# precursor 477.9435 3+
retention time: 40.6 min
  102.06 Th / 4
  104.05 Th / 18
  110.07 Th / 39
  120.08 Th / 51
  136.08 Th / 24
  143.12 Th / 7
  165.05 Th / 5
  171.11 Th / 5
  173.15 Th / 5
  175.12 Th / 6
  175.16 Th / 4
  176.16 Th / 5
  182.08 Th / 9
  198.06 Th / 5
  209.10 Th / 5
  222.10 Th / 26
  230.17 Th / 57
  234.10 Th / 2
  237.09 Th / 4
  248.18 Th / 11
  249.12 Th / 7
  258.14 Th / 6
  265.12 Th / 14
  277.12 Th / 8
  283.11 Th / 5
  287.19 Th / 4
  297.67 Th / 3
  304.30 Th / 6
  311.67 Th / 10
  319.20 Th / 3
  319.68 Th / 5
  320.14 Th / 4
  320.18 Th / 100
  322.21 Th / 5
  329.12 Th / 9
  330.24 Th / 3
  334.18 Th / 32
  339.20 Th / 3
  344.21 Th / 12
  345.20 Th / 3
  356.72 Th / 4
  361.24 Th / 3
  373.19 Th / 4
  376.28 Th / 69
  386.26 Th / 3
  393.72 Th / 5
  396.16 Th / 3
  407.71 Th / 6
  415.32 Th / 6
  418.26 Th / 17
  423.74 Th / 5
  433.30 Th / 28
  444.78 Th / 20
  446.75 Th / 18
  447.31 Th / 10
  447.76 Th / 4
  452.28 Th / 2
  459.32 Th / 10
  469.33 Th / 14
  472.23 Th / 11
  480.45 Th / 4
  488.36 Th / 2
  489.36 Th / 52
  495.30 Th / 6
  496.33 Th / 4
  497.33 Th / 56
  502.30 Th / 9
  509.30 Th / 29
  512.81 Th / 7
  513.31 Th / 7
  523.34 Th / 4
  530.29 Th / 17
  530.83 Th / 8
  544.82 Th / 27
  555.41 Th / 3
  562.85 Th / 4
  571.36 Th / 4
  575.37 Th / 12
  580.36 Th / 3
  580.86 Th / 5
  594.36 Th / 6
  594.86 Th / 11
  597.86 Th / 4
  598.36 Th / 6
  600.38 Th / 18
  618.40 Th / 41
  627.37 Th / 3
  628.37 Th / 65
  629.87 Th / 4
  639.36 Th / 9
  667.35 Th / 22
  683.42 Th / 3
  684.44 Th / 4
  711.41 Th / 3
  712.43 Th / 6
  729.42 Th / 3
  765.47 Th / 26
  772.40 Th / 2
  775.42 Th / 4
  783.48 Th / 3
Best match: [TMT6plex]-NWHFELK[TMT6plex]
Confidence in the match: 98%
Modified residues: a TMT 6/10/11-plex tag on the N-terminus and a TMT 6/10/11-plex tag on K7
Calculated monoisotopic mass: 1430.8076 Da
Mass error: +0.7 ppm
Explained intensity: 36%
Bonds covered: 6 of 6
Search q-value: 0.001
From protein: Major vault protein (Mvp, Q62667)
Specificity: one end was not made by the enzyme
Assigned peaks:
376.28: y1
230.17: whole tag
489.36: y2
120.08: imm. F
618.40: y3
110.07: imm. H
334.18: b3(2+)
765.47: y4
667.35: b3
530.29: b2
344.21: b1
472.23: b5(2+)
502.30: a2
639.36: a3
407.71: b4(2+)
102.06: imm. E

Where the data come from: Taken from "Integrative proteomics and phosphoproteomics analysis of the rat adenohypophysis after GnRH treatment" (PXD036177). Sample source (organism): Rattus norvegicus. Recorded for this sample: material: adenohypophysis; multiplexed conditions: negative control and GnRH (gonadorelin) treated. The digestion used trypsin. Acquisition details: instrument Q Exactive HF, fragmentation HCD.